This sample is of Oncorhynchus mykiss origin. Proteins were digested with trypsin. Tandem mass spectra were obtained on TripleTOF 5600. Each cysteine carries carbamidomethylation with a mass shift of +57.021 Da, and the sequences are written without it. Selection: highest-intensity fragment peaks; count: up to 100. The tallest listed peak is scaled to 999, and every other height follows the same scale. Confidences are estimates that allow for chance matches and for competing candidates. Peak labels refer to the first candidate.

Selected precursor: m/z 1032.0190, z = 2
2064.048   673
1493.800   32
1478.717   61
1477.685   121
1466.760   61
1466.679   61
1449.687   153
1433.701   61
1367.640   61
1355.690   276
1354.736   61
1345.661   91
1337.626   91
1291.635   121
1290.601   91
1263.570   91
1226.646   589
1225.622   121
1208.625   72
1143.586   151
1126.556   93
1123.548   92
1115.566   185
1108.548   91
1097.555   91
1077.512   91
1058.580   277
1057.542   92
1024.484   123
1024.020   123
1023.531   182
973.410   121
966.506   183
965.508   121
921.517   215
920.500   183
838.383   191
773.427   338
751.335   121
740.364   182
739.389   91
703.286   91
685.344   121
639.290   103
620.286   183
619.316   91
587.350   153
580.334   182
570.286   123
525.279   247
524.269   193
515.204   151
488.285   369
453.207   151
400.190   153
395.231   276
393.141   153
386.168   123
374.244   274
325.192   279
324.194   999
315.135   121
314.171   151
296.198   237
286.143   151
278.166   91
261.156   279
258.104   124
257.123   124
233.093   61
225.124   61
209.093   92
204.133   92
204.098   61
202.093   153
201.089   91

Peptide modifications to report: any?
Yep: cyclisation to pyroglutamate on the N-terminus.

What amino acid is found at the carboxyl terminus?
K = lysine.

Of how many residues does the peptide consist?
19 residues long.

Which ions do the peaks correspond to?
y_2 +GK	204.133
y_3 +G	261.156
y_4 +L	374.244
y_5 +N	488.285
y_6 +V	587.350
y_7 +W	773.427
y_8 +F	920.500
y_9 +H	1057.542
b_3 +[Gln->pyro-Glu]-QVI	324.194
b_4 +A	395.231
b_5 +E	524.269
b_8 +GQE	838.383
b_12	1290.601
y_11-17	1208.625
a_3	296.198
internal IAE	314.171
internal AEGQ	386.168
internal HFWV	570.286

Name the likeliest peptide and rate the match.
1. [Gln->pyro-Glu]-QVIAEGQEPAHFWVNLGGK: high

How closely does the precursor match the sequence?
Error in ppm: -1.8 (calculated m/z 1032.0209).

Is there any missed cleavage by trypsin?
No missed sites.